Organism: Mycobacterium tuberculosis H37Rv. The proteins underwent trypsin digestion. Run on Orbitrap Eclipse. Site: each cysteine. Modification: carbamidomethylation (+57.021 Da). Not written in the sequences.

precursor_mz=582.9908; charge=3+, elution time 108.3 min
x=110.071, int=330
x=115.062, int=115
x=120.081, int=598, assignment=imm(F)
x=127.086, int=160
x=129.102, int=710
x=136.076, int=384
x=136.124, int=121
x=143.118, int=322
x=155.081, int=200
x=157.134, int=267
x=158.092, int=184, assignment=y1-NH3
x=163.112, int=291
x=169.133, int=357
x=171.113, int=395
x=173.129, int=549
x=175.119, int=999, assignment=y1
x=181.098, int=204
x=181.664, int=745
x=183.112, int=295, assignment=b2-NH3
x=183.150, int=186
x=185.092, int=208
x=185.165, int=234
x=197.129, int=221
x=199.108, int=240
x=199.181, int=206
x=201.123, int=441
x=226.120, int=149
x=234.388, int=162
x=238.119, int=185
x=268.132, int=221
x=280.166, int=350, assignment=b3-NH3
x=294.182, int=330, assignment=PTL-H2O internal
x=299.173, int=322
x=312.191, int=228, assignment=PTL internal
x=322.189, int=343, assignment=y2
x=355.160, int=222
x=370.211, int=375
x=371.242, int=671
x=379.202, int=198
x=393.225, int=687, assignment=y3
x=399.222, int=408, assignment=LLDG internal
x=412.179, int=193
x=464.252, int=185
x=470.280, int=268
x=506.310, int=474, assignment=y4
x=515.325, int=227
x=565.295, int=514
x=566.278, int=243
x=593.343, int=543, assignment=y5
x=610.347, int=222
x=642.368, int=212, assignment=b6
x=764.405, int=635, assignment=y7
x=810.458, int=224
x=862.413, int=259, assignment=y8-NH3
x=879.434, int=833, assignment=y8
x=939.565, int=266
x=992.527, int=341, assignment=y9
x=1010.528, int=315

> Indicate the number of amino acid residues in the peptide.
Residues: 16.

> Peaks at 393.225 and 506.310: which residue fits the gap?
A gap of 113.085 fits leucine or isoleucine (L/I), residue mass 113.084.

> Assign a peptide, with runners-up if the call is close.
* AKPTLMLLDGNSLAFR - 99%